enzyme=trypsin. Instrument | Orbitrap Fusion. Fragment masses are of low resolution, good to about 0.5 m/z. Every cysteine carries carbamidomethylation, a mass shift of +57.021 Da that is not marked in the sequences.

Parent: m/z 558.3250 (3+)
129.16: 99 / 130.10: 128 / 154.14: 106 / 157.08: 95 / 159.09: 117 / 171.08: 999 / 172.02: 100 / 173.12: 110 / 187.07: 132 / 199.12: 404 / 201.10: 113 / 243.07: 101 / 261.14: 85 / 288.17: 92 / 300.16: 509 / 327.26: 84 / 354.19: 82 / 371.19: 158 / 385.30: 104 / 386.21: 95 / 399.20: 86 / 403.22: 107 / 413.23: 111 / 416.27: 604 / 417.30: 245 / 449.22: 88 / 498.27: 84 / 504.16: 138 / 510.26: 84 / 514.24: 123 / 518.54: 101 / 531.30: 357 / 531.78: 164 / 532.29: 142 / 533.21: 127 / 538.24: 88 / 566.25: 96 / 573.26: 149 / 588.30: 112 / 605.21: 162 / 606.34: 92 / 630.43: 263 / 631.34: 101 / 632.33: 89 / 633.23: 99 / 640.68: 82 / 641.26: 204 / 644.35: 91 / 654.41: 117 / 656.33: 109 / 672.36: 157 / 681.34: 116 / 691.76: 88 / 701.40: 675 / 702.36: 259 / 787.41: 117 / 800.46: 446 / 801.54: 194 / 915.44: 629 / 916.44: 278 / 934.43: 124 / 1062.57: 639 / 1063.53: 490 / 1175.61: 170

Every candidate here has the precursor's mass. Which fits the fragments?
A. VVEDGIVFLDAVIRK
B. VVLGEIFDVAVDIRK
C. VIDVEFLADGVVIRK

The peptide is VVLGEIFDVAVDIRK (B). The b and y ion matches total 5 for A, 14 for B and 2 for C.

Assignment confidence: 0.99
Fragment assignments:
130.10: y1-NH3
171.08: a2
199.12: b2
399.20: y3-NH3
416.27: y3
498.27: b5
514.24: y4-NH3
531.30: y4
531.78: y9++
588.30: y10++
630.43: y5
631.34: y5 13C
681.34: y12++
701.40: y6
702.36: y6 13C
787.41: y14++
800.46: y7
801.54: y7 13C
915.44: y8
916.44: y8 13C
1062.57: y9
1063.53: y9 13C
1175.61: y10